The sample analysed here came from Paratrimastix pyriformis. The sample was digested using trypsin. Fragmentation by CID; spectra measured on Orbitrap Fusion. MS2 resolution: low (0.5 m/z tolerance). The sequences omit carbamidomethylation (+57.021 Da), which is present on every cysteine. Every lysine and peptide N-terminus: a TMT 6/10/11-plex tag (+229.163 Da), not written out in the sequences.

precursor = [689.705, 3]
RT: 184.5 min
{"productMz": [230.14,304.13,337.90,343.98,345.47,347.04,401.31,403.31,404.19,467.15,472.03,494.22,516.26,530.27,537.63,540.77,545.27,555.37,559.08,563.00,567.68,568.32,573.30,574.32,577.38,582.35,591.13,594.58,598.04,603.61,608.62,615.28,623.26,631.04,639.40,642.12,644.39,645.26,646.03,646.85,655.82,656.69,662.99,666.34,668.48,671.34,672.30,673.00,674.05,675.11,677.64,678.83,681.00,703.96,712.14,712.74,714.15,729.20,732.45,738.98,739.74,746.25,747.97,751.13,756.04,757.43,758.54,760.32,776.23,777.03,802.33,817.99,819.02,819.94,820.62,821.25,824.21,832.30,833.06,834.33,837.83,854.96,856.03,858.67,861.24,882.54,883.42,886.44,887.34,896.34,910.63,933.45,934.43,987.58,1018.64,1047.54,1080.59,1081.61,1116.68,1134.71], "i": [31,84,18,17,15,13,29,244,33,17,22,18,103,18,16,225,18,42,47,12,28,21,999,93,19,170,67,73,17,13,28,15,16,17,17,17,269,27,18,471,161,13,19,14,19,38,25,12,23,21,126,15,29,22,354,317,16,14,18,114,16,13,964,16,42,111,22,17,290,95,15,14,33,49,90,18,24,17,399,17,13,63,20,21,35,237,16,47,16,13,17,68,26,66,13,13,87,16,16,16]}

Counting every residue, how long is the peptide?
Its length is 16 residues.

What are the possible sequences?
M[+15.9949]SLDQLFTELAGIVER 99%

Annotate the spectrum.
304.13 y2, 403.31 y3, 404.19 y3 13C, 516.26 y4, 540.77 b7^2, 555.37 y5-18, 573.30 y5, 574.32 y5 13C, 582.35 b8-18^2, 644.39 y6, 645.26 y6 13C, 646.85 b9-18^2, 655.82 b9^2, 712.14 b10^2, 738.98 b11-18^2, 747.97 b11^2, 757.43 y7, 758.54 y7 13C, 776.23 b12^2, 833.06 b13^2, 882.54 b14^2, 886.44 y8, 887.34 y8 13C, 933.45 b6, 934.43 b6 13C, 987.58 y9, 1080.59 b7, 1081.61 b7 13C

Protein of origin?
threonine--tRNA ligase (PAPYR_30, A0ABQ8UUP6), residues 700 to 715.

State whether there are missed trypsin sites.
The peptide contains none.

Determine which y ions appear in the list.
y2, y3, y4, y5, y6, y7, y8 and y9.